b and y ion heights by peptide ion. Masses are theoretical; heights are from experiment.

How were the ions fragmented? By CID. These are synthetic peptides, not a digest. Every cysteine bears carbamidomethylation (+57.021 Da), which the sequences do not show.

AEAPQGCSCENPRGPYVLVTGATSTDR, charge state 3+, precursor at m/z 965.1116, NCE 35
707.332 36 y7
808.380 55 y8
845.450 100 y16^2
887.867 9 b16^2
902.471 45 y17^2
907.448 27 y9
937.401 45 b17^2
993.943 27 b18^2
1020.532 27 y10
1043.478 45 b19^2
1047.008 27 y19^2
1090.393 64 b10
1094.001 18 b20^2
1158.031 9 b22^2
1170.539 27 y21^2
1199.050 91 y22^2
1204.436 18 b11
1263.079 18 y23^2
1311.605 91 y24^2
1347.124 27 y25^2

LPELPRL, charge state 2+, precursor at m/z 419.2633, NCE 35
211.144 5 b2
340.187 4 b3
353.716 2 b6^2
362.721 100 y6^2
385.256 8 y3
453.271 2 b4
498.340 6 y4
627.382 17 y5
724.435 5 y6

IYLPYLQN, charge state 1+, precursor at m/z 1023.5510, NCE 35
374.203 8 y3
487.292 4 b4
537.267 3 y4
634.320 100 y5
650.355 17 b5
747.404 34 y6
763.439 38 b6
891.497 41 b7

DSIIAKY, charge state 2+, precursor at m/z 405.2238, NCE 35
182.081 35 y1
203.066 14 b2
304.194 12 y5^2
310.176 8 y2
314.687 4 b6^2
316.150 25 b3
347.710 2 y6^2
381.213 40 y3
429.234 22 b4
494.297 100 y4
500.271 16 b5
607.381 32 y5
628.366 39 b6

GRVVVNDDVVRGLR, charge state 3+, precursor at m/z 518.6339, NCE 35
173.116 11 y3^2
175.119 5 y1
214.130 4 b2
251.166 1 y4^2
288.203 2 y2
300.701 31 y5^2
313.198 2 b3
345.224 10 y3
350.235 89 y6^2
370.706 2 b7^2
407.748 100 y7^2
412.267 5 b4
428.220 3 b8^2
465.262 4 y8^2
501.326 33 y4
511.335 4 b5
527.288 2 b10^2
571.817 20 y10^2
600.394 1 y5
605.339 5 b11^2
621.352 23 y11^2
625.378 4 b6
633.849 5 b12^2
670.886 38 y12^2
690.391 16 b13^2
699.462 12 y6
740.405 41 b7
855.432 42 b8
954.500 3 b9

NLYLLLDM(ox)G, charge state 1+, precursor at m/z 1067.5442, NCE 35
338.102 5 y3
391.198 20 b3
451.186 13 y4
504.282 30 b4
564.270 43 y5
617.366 76 b5
677.354 40 y6
730.450 87 b6
840.417 35 y7
845.477 64 b7
953.501 4 y8
992.512 100 b8

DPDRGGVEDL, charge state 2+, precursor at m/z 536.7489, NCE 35
213.087 2 b2
247.129 19 y2
328.114 3 b3
349.167 3 b7^2
373.196 1 y7^2
376.171 6 y3
413.688 15 b8^2
430.709 1 y8^2
471.202 100 b9^2
475.240 3 y4
479.235 14 y9^2
484.215 10 b4
589.283 5 y6
598.258 4 b6
697.326 72 b7
745.384 7 y7
826.369 55 b8
860.411 5 y8
941.396 20 b9

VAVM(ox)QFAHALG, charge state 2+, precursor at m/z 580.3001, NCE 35
171.113 1 b2
189.123 2 y2
260.160 1 y3
270.181 3 b3
308.166 1 y6^2
397.219 7 y4
417.217 5 b4
445.713 2 y8^2
450.723 9 b8^2
468.257 8 y5
486.242 96 b9^2
495.247 38 y9^2
530.766 7 y10^2
542.784 100 b10^2
545.275 6 b5
615.325 7 y6
692.344 5 b6
743.383 9 y7
763.381 8 b7
890.419 13 y8
900.440 5 b8
971.477 25 b9
989.487 8 y9
1060.524 1 y10

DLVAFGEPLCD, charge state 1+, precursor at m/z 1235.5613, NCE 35
399.224 3 b4
407.159 2 y3
504.212 100 y4
546.292 7 b5
603.314 7 b6
633.255 14 y5
690.276 23 y6
732.356 34 b7
829.409 12 b8
837.345 42 y7
908.382 56 y8
942.493 26 b9
1007.450 14 y9
1102.524 67 b10
1120.534 3 y10

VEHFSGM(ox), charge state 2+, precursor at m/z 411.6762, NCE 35
166.053 69 y1
223.075 40 y2
229.118 17 b2
297.621 3 y5^2
300.642 2 b5^2
310.107 40 y3
329.153 5 b6^2
362.142 5 y6^2
366.177 47 b3
457.175 40 y4
513.246 40 b4
594.234 38 y5
600.278 57 b5
657.299 100 b6
723.277 22 y6

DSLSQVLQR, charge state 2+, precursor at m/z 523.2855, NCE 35
175.119 23 y1
203.066 4 b2
303.178 62 y2
316.150 11 b3
322.198 1 y5^2
365.714 3 y6^2
403.182 21 b4
416.262 71 y3
422.256 49 y7^2
465.772 4 y8^2
515.330 48 y4
531.241 9 b5
630.309 36 b6
643.389 44 y5
730.421 100 y6
743.393 44 b7
843.505 11 y7
871.452 39 b8